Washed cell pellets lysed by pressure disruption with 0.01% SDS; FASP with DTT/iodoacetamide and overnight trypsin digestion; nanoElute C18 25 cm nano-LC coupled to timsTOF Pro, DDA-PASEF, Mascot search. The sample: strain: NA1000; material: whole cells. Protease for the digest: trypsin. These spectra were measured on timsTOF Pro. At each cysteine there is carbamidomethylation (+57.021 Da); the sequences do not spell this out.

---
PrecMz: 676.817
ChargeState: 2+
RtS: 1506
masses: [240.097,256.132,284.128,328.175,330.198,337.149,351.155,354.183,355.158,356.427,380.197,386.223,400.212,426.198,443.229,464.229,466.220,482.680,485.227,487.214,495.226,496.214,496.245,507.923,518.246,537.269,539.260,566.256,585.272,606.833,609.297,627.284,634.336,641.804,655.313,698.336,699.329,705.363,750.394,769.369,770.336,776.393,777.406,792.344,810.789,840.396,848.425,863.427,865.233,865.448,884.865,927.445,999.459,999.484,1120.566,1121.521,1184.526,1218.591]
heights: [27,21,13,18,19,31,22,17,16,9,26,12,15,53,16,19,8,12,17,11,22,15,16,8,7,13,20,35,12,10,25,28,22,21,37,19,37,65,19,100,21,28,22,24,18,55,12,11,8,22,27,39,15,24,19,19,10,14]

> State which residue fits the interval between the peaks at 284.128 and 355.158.
The residue matching the gap of 71.030 is alanine (A), residue mass 71.037.

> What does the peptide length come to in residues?
The peptide is 14 residues long.

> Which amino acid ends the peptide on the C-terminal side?
R, that is, arginine.

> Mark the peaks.
256.132 a_3, 284.128 b_3, 337.149 b_4-H2O, 355.158 b_4, 426.198 b_5, 464.229 y_4, 495.226 b_6-H2O, 566.256 b_7-H2O, 627.284 y_5, 634.336 y_6-CH4SO, 655.313 b_8, 698.336 y_6, 769.369 y_7, 840.396 y_8, 927.445 y_9, 1184.526 y_12

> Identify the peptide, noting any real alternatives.
APDAASAAAYAAM(ox)R
Match confidence: near certain, 99%

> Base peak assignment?
At m/z 769.369: y_7, corresponding to the last 7 residues (AAYAAMR), charge 1+.

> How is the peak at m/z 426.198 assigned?
The signal at m/z 426.198 corresponds to b_5, namely the first 5 residues (APDAA), charge 1+.